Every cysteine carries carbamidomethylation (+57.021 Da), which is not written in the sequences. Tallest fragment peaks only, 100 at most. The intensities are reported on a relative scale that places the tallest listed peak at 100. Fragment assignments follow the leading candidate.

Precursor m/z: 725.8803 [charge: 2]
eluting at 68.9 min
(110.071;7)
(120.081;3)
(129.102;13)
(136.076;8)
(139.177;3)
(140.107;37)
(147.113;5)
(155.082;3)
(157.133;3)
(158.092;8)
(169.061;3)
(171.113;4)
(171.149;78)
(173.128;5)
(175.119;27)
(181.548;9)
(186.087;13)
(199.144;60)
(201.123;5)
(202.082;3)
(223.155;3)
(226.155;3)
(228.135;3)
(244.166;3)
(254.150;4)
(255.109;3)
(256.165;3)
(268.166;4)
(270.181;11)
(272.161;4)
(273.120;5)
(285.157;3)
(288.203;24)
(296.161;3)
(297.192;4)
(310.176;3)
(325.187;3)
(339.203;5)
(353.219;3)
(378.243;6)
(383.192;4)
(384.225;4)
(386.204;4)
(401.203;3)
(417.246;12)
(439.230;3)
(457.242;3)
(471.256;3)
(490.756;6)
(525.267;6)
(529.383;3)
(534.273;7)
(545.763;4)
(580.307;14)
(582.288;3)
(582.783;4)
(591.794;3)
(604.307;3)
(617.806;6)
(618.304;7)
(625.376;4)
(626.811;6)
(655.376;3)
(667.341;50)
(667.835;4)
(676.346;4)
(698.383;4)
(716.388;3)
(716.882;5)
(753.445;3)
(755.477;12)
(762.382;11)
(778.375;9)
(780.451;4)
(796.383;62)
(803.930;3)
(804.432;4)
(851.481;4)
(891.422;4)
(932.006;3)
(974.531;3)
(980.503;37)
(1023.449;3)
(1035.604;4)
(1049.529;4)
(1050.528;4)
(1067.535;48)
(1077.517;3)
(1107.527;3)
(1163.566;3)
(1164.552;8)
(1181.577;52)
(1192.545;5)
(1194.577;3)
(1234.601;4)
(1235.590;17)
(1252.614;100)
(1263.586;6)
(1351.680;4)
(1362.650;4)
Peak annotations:
y1: 175.119
y2: 288.203
y3: 417.246
y4: 580.307
y5: 667.341
y6: 796.383
y7: 980.503
y7^2: 490.756
y8: 1067.535
y8^2: 534.273
y9: 1181.577
y10: 1252.614
y10^2: 626.811
y11: 1351.680
y11^2: 676.346
b2: 199.144
b3: 270.181
b4: 384.225
b5: 471.256
b6: 655.376
b10: 1163.566
b10^2: 582.288
y1-NH3: 158.092
y6-H2O: 778.375
y8-H2O: 1049.529
y8-H2O^2: 525.267
y9-NH3: 1164.552
y9-NH3^2: 582.783
y10-H2O: 1234.601
y10-NH3: 1235.590
y10-H2O^2: 617.806
y10-NH3^2: 618.304
y11-NH3^2: 667.835
a2: 171.149
precursor-H2O^2: 716.882
int VA: 171.113
int AN: 186.087
int NS: 202.082
int SK[Propionyl]-CO: 244.166
int SK[Propionyl]-H2O: 254.150
int ANS-H2O: 255.109
int SK[Propionyl]: 272.161
int ANS: 273.120
int VAN: 285.157
int SK[Propionyl]E-H2O: 383.192
int NSK[Propionyl]: 386.204
int SK[Propionyl]E: 401.203
int ANSK[Propionyl]: 457.242
imm Y: 136.076
y8-H2O M+1: 1050.528
Top candidate: VVANSK[Propionyl]ESYELR (probable)
Modifications: propionylation on K6
Formula: C63H103N17O22
Calculated mass: 1449.7464 Da
Precursor error: -0.2 ppm
Matched intensity: 76%
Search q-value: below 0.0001
Protein: Large ribosomal subunit protein eL22 (RPL22, P35268)
Location: 102-113
Protein's organism: Homo sapiens

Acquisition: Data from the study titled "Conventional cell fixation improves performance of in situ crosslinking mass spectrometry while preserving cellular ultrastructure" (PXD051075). The study covers Escherichia coli and Homo sapiens. The digesting enzyme was trypsin. Fragmentation by HCD; spectra measured on Orbitrap Eclipse.